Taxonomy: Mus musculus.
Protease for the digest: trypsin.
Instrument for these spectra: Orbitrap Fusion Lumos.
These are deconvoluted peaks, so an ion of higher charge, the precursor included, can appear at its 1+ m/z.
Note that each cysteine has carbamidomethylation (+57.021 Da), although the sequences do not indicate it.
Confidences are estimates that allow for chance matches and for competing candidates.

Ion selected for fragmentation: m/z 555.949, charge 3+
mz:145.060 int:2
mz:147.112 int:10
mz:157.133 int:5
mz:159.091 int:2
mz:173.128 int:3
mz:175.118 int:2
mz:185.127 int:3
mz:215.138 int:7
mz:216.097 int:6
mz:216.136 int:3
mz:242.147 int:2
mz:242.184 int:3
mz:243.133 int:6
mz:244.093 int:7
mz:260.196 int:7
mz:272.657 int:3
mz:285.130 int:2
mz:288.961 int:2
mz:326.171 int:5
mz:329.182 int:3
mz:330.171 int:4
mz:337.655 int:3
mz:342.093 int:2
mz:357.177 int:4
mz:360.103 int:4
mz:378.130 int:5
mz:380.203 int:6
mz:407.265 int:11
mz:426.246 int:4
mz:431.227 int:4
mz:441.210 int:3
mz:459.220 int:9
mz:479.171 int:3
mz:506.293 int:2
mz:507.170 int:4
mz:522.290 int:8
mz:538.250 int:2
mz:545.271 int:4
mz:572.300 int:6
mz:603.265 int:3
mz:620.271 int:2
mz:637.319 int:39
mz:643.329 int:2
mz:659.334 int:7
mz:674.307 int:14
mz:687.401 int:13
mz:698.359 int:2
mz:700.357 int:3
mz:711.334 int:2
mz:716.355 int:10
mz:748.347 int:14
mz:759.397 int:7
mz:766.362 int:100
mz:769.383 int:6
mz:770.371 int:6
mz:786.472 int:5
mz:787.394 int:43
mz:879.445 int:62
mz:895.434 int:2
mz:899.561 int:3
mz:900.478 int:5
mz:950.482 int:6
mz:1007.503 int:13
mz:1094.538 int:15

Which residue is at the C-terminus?
It is lysine (K).

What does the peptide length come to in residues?
The peptide is 15 residues long.

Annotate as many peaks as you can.
ion	m/z
y(1)	147.112
y(2)	260.196
y(3)	407.265
y(4)	522.290
y(5)	637.319
y(6)	766.362
y(7)	879.445
y(8)	950.482
y(9)	1007.503
y(10)	1094.538
b(2)	216.136
b(4)	459.220
b(5)	572.300
b(6)	659.334
b(7)	716.355
b(8)	787.394
b(9)	900.478
y(2)-H2O	242.184
y(6)-H2O	748.347
b(4)-H2O	441.210
b(8)-H2O	769.383
b(8)-NH3	770.371
a(4)	431.227
a(8)	759.397
internal SG	145.060
internal AL-CO	157.133
internal AL	185.127
internal EI-CO	215.138
internal SGA	216.097
internal GAL	242.147
internal EI	243.133
internal NE	244.093
internal ISGA	329.182
internal EDD-H2O	342.093
internal NEI	357.177
internal EDD	360.103
internal DDF	378.130
internal EDDF	507.170

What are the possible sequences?
SKNEISGALEDDFLK, near certain, 99%

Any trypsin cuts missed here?
n = 1; after K2.

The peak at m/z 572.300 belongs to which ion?
m/z 572.300 is identified as b(5), representing the first 5 residues (SKNEI), charge 1+.

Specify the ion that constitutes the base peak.
The peak at m/z 766.362 is the ion y(6), which here means the last 6 residues (EDDFLK), charge 1+.